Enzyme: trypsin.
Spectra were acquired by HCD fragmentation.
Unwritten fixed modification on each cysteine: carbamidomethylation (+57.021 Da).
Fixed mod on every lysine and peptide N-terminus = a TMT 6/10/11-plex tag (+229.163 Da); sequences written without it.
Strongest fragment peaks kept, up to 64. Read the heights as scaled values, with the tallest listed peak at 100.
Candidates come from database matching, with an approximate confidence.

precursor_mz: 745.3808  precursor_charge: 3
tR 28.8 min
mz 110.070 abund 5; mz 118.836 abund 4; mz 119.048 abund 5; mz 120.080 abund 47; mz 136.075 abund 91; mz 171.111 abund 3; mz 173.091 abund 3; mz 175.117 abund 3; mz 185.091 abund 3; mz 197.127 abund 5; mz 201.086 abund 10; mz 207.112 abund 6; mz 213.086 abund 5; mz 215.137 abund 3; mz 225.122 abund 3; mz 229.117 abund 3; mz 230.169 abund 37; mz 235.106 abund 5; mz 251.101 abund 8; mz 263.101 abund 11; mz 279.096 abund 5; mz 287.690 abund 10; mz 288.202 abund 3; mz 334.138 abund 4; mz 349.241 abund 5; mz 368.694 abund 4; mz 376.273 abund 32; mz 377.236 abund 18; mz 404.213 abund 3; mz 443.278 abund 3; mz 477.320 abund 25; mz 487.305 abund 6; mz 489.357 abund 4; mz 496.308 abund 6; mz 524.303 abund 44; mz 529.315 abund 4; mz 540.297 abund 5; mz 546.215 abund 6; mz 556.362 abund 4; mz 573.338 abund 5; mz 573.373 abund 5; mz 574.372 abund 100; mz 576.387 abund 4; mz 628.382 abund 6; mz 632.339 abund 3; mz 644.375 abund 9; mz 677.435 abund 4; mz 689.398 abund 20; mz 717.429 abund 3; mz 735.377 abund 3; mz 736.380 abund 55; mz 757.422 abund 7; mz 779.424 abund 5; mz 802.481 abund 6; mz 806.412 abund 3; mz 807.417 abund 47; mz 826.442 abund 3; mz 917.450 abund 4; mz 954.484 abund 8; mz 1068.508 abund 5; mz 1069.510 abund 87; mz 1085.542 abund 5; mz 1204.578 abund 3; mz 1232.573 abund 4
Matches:
* FFPDAFDYAELDPTK: 99%
Modifications: only the fixed ones; Molecular formula: C101[13C]8H154N18[15N]2O30; Theoretical neutral mass: 2233.1349 Da; Cleavages seen: 12 of 14; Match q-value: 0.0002; Neutral mass: 2233.121 Da; Residues whose order the peaks leave open: P3-D4, A9-E10
Matched peaks: 376.273 -> y1, 477.320 -> y2, 574.372 -> y3, 287.690 -> y3++, 689.398 -> y4, 802.481 -> y5, 377.236 -> b1, 524.303 -> b2, 736.380 -> b4, 807.417 -> b5, 954.484 -> b6, 1069.510 -> b7, 1232.573 -> b8, 556.362 -> y3-H2O, 349.241 -> a1, 496.308 -> a2, 779.424 -> a5, 1204.578 -> a8, 173.091 -> internal-AE-CO, 185.091 -> internal-PD-CO, 201.086 -> internal-AE, 207.112 -> internal-YA-CO, 213.086 -> internal-PD, 229.117 -> internal-LD, 235.106 -> internal-YA, 251.101 -> internal-DY-CO, 263.101 -> internal-FD, 279.096 -> internal-DY, 334.138 -> internal-DAF, 546.215 -> internal-PDAFD, 120.080 -> Imm-F, 136.075 -> Imm-Y, 230.169 -> cleaved tag
Apparently also in the isolation window: AEVVECVSLVELTSLK (3+, m/z 745.42): 489.357 -> y2, 529.315 -> b3, 576.387 -> y3, 628.382 -> b4, 677.435 -> y4, 757.422 -> b5, 917.450 -> b6